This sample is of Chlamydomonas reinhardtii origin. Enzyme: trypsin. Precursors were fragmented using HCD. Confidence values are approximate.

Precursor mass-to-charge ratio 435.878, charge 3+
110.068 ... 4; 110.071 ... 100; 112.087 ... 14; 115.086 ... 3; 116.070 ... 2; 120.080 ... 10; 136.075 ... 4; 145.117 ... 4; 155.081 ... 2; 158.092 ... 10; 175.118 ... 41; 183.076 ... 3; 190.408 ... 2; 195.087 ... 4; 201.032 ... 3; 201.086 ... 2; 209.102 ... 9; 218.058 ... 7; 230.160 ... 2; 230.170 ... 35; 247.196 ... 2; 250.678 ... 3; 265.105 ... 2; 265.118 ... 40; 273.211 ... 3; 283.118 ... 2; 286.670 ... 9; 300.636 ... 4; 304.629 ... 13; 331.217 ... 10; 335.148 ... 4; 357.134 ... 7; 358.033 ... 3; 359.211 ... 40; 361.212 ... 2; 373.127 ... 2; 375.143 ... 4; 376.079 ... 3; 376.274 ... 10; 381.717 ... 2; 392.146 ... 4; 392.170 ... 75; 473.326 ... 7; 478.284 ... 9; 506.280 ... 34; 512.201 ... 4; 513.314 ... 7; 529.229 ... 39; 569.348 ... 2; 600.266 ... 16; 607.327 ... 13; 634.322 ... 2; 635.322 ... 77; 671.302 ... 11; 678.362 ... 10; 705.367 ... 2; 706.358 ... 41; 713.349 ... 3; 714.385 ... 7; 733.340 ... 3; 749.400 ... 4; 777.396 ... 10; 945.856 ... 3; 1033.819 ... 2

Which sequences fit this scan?
(tmt)-EFEAAHGC(cam)R [confident]

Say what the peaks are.
110.07  Imm-H
635.32  b(3)
392.17  y(3)
175.12  y(1)
706.36  b(4)
359.21  b(1)
265.12  y(4)²⁺
529.23  y(4)
230.17  whole tag
506.28  b(2)
600.27  y(5)
112.09  Imm-R-NH3
607.33  a(3)
671.30  y(6)
678.36  a(4)
777.40  b(5)
120.08  Imm-F
331.22  a(1)
158.09  y(1)-NH3
478.28  a(2)
209.10  int(AH)
218.06  int(GC(cam))
375.14  y(3)-NH3
300.64  y(5)²⁺
335.15  y(2)
195.09  int(HG)
512.20  y(4)-NH3
749.40  a(5)
183.08  int(EA-H2O)
201.09  int(EA)

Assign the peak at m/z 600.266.
The signal at m/z 600.266 corresponds to y(5), namely the last 5 residues (AHGCR), charge 1+.

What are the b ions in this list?
b1, b2, b3, b4 and b5.

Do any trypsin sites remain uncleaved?
Zero missed sites.

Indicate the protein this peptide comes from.
Flagellar associated protein (CHLRE_12g518050v5, A0A2K3D3W4), residues 1049 to 1057.